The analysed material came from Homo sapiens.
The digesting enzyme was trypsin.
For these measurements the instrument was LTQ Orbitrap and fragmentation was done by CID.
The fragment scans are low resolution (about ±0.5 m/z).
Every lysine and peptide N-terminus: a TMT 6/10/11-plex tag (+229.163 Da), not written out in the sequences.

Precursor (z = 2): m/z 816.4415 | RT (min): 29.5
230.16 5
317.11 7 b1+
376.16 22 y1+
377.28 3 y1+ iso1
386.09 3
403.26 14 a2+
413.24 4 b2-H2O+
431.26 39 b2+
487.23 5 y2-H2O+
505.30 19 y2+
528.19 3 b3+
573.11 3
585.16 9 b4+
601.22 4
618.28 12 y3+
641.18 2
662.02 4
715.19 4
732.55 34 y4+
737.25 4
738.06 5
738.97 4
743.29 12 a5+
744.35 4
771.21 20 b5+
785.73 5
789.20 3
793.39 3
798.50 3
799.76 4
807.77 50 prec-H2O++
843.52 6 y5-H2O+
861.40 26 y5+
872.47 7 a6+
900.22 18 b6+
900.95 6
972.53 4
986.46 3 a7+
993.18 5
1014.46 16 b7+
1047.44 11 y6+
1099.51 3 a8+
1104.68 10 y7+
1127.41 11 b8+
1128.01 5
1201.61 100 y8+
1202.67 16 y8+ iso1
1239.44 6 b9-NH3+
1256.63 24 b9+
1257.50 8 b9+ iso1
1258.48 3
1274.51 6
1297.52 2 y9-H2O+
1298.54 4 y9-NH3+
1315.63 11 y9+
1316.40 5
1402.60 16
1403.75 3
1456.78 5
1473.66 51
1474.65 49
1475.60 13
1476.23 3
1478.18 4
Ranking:
- SNPGWENLEK | 0.99
Modifications: only the fixed ones | Formula: C67[13C]8H116N16[15N]2O22 | Calculated mass: 1630.8721 Da | Error: -2.2 ppm | Observed mass: 1630.868 Da | Stretches of unproven order: none